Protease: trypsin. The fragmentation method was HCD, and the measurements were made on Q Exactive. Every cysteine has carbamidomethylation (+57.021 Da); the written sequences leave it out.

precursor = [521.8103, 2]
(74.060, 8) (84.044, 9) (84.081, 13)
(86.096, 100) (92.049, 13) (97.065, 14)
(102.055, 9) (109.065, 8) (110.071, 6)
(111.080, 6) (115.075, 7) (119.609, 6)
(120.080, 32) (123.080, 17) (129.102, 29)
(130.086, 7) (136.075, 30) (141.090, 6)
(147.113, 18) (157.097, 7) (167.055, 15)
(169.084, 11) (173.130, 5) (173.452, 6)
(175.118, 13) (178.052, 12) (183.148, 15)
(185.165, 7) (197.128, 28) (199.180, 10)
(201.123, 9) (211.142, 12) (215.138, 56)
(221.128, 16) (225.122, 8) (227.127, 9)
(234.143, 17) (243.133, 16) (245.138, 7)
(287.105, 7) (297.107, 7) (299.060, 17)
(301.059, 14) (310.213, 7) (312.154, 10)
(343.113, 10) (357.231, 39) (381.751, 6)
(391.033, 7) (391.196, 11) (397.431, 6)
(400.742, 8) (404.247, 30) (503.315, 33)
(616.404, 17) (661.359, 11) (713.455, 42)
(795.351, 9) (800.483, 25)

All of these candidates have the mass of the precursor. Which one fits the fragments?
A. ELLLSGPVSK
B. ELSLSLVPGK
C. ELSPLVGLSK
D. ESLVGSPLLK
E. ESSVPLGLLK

Choose C, ELSPLVGLSK. Matched b and y ions stand at 5 for A, 6 for B, 10 for C, 3 for D and 1 for E.

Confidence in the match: very strong, 99%
Identified fragments:
- 84.044: immonium E-H2O
- 84.081: immonium K-NH3
- 86.096: immonium L/I
- 102.055: a1
- 129.102: y1-H2O
- 130.086: y1-NH3
- 147.113: y1
- 157.097: internal VG
- 183.148: internal PL-CO
- 201.123: internal LS
- 211.142: internal PL
- 215.138: a2
- 225.122: b2-H2O
- 234.143: y2
- 243.133: b2
- 310.213: internal PLV
- 312.154: b3-H2O
- 357.231: y7²⁺
- 400.742: y8²⁺
- 404.247: y4
- 503.315: y5
- 616.404: y6
- 713.455: y7
- 800.483: y8